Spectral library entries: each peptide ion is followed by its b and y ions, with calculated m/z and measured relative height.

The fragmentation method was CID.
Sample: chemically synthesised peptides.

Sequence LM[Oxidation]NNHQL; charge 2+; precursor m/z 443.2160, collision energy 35
132.102 1 y1
260.160 7 y2
261.127 27 b2
313.156 3 y5^2
375.170 4 b3
377.669 100 b6^2
386.674 44 y6^2
397.219 13 y3
489.213 4 b4
511.262 7 y4
625.305 89 y5
626.271 46 b5
754.330 6 b6
772.341 17 y6

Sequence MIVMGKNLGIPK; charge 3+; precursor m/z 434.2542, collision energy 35
244.166 2 y2
245.132 13 b2
321.203 1 y6^2
344.200 3 b3
414.271 10 y4
479.281 12 y9^2
529.298 100 b10^2
585.357 25 y11^2

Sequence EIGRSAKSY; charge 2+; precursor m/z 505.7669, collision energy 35
182.081 35 y1
269.113 39 y2
371.714 4 b7^2
384.704 4 y7^2
397.208 35 y3
415.230 100 b8^2
441.246 26 y8^2
614.326 9 b6
742.421 61 b7
768.400 22 y7

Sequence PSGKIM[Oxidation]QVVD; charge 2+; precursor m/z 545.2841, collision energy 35
185.092 2 b2
233.113 11 y2
242.114 3 b3
315.668 2 b6^2
332.182 2 y3
370.208 9 b4
379.697 3 b7^2
424.731 2 y7^2
429.231 49 b8^2
453.242 2 y8^2
460.240 6 y4
478.765 100 b9^2
483.293 10 b5
496.758 5 y9^2
607.276 4 y5
630.328 11 b6
758.387 9 b7
857.455 30 b8
905.476 9 y8
956.523 2 b9
992.508 5 y9

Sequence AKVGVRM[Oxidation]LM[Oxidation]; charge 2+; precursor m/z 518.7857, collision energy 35
166.053 10 y1
200.139 44 b2
228.152 1 b5^2
279.137 2 y2
299.208 28 b3
341.175 1 y5^2
356.229 4 b4
369.685 2 y6^2
419.220 14 y7^2
426.173 4 y3
436.263 17 b8^2
455.298 17 b5
483.267 20 y8^2
582.274 22 y4
611.399 5 b6
681.342 9 y5
738.364 90 y6
758.434 3 b7
837.432 100 y7
871.518 22 b8

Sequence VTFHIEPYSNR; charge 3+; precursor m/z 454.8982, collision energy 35
201.123 17 b2
289.162 3 y2
299.671 1 b5^2
318.659 88 y5^2
364.192 44 b6^2
376.194 27 y3
412.719 12 b7^2
439.722 2 y7^2
485.251 4 b4
494.250 12 b8^2
508.251 3 y8^2
537.766 1 b9^2
539.257 10 y4
581.786 100 y9^2
598.335 2 b5
632.309 47 y10^2
636.310 47 y5
727.377 33 b6
765.353 1 y6
824.430 2 b7

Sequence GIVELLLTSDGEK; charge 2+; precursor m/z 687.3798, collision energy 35
270.181 2 b3
276.155 1 y2
333.177 10 y3
399.224 6 b4
448.204 36 y4
512.308 20 b5
535.236 83 y5
602.327 13 y11^2
625.392 61 b6
636.284 100 y6
738.476 79 b7
749.368 72 y7
839.524 63 b8
862.452 41 y8
926.556 13 b9
975.536 14 y9
1041.583 7 b10
1098.604 3 b11
1104.578 11 y10
1203.647 4 y11
1227.647 14 b12